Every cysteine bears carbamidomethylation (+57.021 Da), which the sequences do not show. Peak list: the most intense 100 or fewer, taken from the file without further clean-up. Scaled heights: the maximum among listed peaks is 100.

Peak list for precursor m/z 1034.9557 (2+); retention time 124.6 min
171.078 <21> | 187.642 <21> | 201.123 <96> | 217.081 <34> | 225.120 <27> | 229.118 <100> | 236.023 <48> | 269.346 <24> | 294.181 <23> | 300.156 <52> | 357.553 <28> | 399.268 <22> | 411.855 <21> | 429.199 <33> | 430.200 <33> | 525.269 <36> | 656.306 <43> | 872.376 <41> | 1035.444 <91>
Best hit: DLAEFSELEYSEMGSSFK (high, 90%)
Monoisotopic mass: 2067.8983 Da
Precursor error: -0.7 ppm
Intensity explained: 58%
Cleavages seen: 7 of 17
Protein: Reticulon-4 (Rtn4, Q9JK11)
Location: 276-293
Organism: Rattus norvegicus
Residues the ladder does not order: D1-L2, F5-Y10, S11-E12, G14-S16, F17-K18
Peak labels:
mz,ion
201.123,a2
217.081,int SE
229.118,b2
294.181,y2
300.156,b3
429.199,b4
525.269,y5
656.306,y6
872.376,y8

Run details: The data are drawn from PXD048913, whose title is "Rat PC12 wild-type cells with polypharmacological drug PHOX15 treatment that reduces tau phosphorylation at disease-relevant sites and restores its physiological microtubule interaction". The sample derives from Rattus norvegicus. The study tests whether the 2-phenyloxazole compound PHOX15, which inhibits tau aggregation and the tau kinases GSK3β and Cdk5, changes protein levels and phosphorylation in neuronal cells. Neuronally differentiated rat PC12 cells were treated with PHOX15 or DMSO carrier and analysed by label-free proteomics and TiO2-enriched phosphoproteomics. Digestion enzyme: trypsin. Data acquired on Q Exactive.